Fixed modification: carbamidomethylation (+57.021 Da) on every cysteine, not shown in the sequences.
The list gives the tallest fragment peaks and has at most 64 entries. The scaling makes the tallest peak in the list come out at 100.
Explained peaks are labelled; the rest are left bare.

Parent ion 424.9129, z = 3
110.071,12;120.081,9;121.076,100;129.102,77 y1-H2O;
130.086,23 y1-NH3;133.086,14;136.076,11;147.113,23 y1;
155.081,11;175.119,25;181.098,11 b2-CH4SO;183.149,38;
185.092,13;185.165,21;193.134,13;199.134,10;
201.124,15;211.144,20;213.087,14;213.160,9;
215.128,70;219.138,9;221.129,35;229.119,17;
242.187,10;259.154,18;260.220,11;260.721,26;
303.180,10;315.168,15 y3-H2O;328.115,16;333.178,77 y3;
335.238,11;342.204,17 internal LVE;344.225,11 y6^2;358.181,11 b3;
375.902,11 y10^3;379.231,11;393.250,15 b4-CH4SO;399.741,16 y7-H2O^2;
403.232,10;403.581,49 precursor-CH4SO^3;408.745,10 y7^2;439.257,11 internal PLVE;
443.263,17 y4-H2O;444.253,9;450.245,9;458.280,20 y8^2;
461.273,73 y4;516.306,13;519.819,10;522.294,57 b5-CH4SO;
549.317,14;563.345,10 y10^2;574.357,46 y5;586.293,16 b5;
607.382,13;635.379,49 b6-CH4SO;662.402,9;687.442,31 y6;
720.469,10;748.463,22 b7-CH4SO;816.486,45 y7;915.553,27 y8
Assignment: M(ox)PLVEIIKGEK (99%)
Mods: oxidation on M1; Error: +0.8 ppm; Share of listed intensity explained: 54%; Observed mass: 1271.717 Da; Residues whose order the peaks leave open: P2-L3, G9-E10

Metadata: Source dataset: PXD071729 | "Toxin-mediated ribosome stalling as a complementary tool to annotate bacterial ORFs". Sample from Mycobacterium tuberculosis H37Rv. Proteolysis was carried out with trypsin. The spectra were recorded on Orbitrap Eclipse.